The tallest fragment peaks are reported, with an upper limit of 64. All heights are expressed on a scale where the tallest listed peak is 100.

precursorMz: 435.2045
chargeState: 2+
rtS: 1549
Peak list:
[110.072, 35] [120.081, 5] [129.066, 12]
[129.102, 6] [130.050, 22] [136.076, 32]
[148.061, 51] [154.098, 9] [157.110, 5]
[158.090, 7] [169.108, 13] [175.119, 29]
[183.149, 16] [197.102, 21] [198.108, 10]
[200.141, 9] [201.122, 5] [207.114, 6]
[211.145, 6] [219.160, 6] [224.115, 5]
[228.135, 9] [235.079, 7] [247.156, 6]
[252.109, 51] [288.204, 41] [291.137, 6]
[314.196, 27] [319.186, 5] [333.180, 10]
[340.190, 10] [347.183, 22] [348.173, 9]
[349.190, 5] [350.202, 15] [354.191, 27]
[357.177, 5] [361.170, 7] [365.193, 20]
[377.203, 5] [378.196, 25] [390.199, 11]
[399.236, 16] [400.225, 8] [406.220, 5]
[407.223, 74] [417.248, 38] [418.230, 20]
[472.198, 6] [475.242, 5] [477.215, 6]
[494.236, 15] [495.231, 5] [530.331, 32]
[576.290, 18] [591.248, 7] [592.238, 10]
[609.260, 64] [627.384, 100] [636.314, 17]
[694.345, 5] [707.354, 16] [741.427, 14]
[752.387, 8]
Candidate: HNLEDIE
Confidence: secure, 98%
Alternatives: n/a
Modified residues: none
Calculated mass: 868.3927 Da
Share of listed intensity explained: 27%
Bond coverage: 5 of 6
Neutral mass: 868.394 Da
Order not fixed by the main ion series: H1-N2
Interpreted peaks:
148.061  y1
252.109  b2
365.193  b3
494.236  b4
609.260  b5
130.050  y1-H2O
347.183  b3-H2O
591.248  b5-H2O
592.238  b5-NH3
224.115  a2
357.177  internal-NLE
110.072  imm(H)

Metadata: Digested with trypsin. Measurements were performed with LTQ Orbitrap as the instrument.